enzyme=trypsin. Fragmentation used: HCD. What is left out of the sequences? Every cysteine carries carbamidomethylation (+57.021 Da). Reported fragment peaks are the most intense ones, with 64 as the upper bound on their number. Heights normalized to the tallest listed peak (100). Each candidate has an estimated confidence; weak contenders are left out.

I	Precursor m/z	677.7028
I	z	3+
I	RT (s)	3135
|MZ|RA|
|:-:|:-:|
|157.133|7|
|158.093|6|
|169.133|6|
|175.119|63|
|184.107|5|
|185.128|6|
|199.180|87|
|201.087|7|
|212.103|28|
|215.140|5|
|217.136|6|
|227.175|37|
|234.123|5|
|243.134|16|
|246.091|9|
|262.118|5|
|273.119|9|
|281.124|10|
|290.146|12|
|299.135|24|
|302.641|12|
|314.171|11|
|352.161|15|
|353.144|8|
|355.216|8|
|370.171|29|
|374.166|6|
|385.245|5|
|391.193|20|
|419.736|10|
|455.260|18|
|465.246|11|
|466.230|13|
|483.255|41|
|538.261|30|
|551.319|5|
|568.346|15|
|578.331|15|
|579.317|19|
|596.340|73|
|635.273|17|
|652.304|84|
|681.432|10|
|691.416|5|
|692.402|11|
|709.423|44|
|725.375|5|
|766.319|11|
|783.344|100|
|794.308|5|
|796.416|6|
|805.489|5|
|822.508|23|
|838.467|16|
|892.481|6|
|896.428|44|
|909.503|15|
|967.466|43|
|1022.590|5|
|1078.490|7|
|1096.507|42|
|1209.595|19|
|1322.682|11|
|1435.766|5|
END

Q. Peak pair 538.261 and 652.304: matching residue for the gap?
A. The spacing comes out at 114.043. That corresponds to asparagine (N), residue mass 114.043.

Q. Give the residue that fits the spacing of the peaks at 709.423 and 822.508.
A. With a residue mass of 113.084, leucine or isoleucine (L/I) matches the gap of 113.085.

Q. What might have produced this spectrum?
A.
* ILPNSALLIEALMNFTDR - 99%

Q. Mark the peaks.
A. 157.133: internal AL-CO, 158.093: y1-NH3, 175.119: y1, 184.107: internal PN-CO, 185.128: internal AL, 199.180: a2, 201.087: internal EA, 212.103: internal PN, 215.140: internal IE-CO, 227.175: b2, 234.123: internal NF-CO, 243.134: internal IE, 246.091: internal MN, 262.118: internal NF, 273.119: y2-NH3, 281.124: internal PNS-H2O, 290.146: y2, 299.135: internal PNS, 314.171: internal IEA, 370.171: internal PNSA, 374.166: y3-NH3, 385.245: internal SALL, 391.193: y3, 483.255: internal PNSAL, 538.261: y4, 568.346: a6, 578.331: b6-H2O, 579.317: b6-NH3, 596.340: b6, 635.273: y5-NH3, 652.304: y5, 681.432: a7, 691.416: b7-H2O, 692.402: b7-NH3, 709.423: b7, 766.319: y6-NH3, 783.344: y6, 805.489: b8-NH3, 822.508: b8, 896.428: y7, 967.466: y8, 1078.490: y9-H2O, 1096.507: y9, 1209.595: y10, 1322.682: y11, 1435.766: y12

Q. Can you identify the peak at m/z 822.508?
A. Peak at m/z 822.508, assigned b8: the first 8 residues (ILPNSALL), charge 1+.